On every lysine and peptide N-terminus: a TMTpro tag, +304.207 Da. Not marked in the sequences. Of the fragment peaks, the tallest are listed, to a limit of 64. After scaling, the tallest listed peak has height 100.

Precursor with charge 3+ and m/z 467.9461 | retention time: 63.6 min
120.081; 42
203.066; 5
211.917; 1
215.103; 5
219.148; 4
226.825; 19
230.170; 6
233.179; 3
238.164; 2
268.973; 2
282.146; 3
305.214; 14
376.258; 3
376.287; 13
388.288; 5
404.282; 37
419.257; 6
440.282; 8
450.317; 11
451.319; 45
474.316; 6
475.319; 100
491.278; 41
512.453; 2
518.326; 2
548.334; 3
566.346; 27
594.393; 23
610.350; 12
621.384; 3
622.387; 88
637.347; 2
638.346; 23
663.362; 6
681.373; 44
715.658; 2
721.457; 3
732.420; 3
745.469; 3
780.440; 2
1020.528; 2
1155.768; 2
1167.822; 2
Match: VAFVDDK
Certainty: 0.99
Could also be: none close
Modifications: only the fixed ones
Molecular formula: C52[13C]14H106N10[15N]4O18
Theoretical neutral mass: 1400.8161 Da
Precursor mass error: +0.3 ppm
Share of listed intensity explained: 71%
Bonds covered: 6 of 6
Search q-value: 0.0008
Neutral mass: 1400.816 Da
Labelled peaks:
451.32	y1
566.35	y2
681.37	y3
780.44	y4
404.28	b1
475.32	b2
622.39	b3
721.46	b4
548.33	y2-H2O
663.36	y3-H2O
376.29	a1
594.39	a3
215.10	VD internal
120.08	imm F
305.21	intact tag

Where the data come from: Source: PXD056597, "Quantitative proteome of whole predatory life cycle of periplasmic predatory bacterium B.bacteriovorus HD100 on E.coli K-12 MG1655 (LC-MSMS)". The sample analysed here came from Bdellovibrio bacteriovorus HD100. Protein cleavage by trypsin. MS instrument: Orbitrap Fusion Lumos.